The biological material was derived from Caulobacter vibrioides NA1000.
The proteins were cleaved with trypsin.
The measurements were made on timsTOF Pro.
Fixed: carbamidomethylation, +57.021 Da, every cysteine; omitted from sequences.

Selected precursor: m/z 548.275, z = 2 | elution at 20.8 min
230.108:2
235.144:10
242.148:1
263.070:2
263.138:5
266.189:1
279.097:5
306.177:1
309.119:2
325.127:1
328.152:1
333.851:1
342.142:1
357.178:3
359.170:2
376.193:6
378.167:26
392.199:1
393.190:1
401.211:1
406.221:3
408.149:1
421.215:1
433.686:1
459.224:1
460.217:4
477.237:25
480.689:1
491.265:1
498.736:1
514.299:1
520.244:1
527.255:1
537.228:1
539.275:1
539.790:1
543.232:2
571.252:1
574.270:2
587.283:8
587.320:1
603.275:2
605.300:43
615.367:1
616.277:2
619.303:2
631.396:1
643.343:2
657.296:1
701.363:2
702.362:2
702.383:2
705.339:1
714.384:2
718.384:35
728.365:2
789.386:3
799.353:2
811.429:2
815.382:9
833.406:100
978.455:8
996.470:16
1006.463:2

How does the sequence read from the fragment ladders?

Converting the precursor at m/z 548.275 (2+) to neutral mass gives 1094.535 Da.

y series, read from the C-terminus, beginning at water plus a proton (19.018):
y(n) 376.193: +357.175 = an open gap
y(n) 477.237: +101.044 = T
y(n) 605.300: +128.063 = Q
y(n) 718.384: +113.084 = L/I
y(n) 833.406: +115.022 = D
y(n) 996.470: +163.064 = Y
Interval from the last y ion to the full peptide (MH+): 99.07 = V

b-ion series, N-terminus onward, starting at 1.007 (a proton):
b2 263.138: +262.131 = possibly V + Y
b3 378.167: +115.029 = D
b5 619.303: +241.136 = possibly L/I + Q

That gives VYDLQT<357.175>; these steps do not settle the rest. L stands for leucine or isoleucine, which have the same mass.

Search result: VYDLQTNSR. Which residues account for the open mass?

Gap 357.175 -> NSR (357.176)
Its calculated mass is 1094.536 Da, and the precursor gives 1094.535.

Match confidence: near certain, 99%
Fragment ions: a2 = 235.14, internal LQ = 242.15, b2 = 263.14, internal YD = 279.10, internal DLQ = 357.18, y3-NH3 = 359.17, y3 = 376.19, b3 = 378.17, y4-H2O = 459.22, y4-NH3 = 460.22, y4 = 477.24, y8 2+ = 498.74, parent-H2O 2+ = 539.28, y5-H2O = 587.28, y5 = 605.30, b5 = 619.30, y6-NH3 = 701.36, y6 = 718.38, y7 = 833.41, y8-H2O = 978.46, y8 = 996.47